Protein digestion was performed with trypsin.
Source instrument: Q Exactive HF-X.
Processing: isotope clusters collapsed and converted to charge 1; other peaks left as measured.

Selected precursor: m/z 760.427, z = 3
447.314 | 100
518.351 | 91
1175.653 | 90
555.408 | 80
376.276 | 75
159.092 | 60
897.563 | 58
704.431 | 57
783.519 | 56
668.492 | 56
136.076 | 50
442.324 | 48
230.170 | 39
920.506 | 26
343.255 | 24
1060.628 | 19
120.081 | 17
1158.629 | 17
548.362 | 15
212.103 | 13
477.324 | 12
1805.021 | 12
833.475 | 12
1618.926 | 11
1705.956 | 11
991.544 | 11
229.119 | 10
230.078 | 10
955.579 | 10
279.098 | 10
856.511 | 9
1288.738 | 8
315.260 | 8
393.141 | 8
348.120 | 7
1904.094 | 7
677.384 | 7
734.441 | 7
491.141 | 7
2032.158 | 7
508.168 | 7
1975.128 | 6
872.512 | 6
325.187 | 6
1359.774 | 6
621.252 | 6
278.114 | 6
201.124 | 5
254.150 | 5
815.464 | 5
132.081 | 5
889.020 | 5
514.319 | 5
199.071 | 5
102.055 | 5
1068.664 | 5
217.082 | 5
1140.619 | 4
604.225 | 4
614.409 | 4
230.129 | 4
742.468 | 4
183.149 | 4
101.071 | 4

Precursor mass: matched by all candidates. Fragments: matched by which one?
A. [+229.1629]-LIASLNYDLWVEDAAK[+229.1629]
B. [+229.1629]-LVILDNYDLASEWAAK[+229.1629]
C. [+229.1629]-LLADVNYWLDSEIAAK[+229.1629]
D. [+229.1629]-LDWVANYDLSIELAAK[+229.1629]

Option B. b and y ions matched: 5 for A, 17 for B, 4 for C and 4 for D.

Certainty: high
Fragment ions: 102.055 -> immonium E; 136.076 -> immonium Y; 159.092 -> immonium W; 199.071 -> int. SE-H2O; 201.124 -> int. LD-CO; 217.082 -> int. SE; 229.119 -> int. LD; 230.078 -> int. DN; 230.170 -> cleaved tag; 278.114 -> int. NY; 279.098 -> int. YD; 315.260 -> a1; 343.255 -> b1; 376.276 -> y1; 393.141 -> int. DNY; 442.324 -> b2; 447.314 -> y2; 508.168 -> int. DNYD; 518.351 -> y3; 555.408 -> b3; 668.492 -> b4; 704.431 -> y4; 783.519 -> b5; 815.464 -> y5-H2O; 833.475 -> y5; 897.563 -> b6; 920.506 -> y6; 991.544 -> y7; 1060.628 -> b7; 1158.629 -> b8-NH3; 1175.653 -> b8; 1288.738 -> b9; 1359.774 -> b10